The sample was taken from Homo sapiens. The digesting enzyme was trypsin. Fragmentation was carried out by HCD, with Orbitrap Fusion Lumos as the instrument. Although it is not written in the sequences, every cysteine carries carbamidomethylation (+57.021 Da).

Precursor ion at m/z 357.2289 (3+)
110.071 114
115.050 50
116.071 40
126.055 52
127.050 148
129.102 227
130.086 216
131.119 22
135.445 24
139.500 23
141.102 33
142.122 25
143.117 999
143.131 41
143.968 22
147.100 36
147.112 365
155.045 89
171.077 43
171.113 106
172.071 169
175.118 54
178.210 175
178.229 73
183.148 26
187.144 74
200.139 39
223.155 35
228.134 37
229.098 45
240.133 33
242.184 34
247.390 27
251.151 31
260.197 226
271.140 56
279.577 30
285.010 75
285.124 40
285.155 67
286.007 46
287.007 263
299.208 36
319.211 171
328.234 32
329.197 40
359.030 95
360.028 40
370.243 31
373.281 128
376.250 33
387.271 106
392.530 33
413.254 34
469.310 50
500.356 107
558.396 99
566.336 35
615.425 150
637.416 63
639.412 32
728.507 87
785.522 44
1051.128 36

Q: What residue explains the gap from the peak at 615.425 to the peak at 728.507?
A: The spacing of 113.082 matches leucine or isoleucine (L/I), whose residue mass is 113.084.

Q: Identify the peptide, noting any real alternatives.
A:
1) GLGNLK(gg)ILK - high, 99%

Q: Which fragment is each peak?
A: y1-H2O 129.10, y1-NH3 130.09, a2 143.12, y1 147.11, b2 171.11, int GN 172.07, y3^2 187.14, a3 200.14, b3 228.13, y2 260.20, int LGN 285.16, y3 373.28, int LK(gg)I 469.31, y4 615.43, y5 728.51

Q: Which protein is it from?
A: RANBP2-like and GRIP domain-containing protein 1 (RGPD1, P0DJD0), residues 1065 to 1073; number of other genes with the same peptide: 6.

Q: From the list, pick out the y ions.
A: y1, y2, y3, y4 and y5.

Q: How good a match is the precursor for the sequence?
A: The theoretical m/z is 357.2291, which gives an error of -0.6 ppm.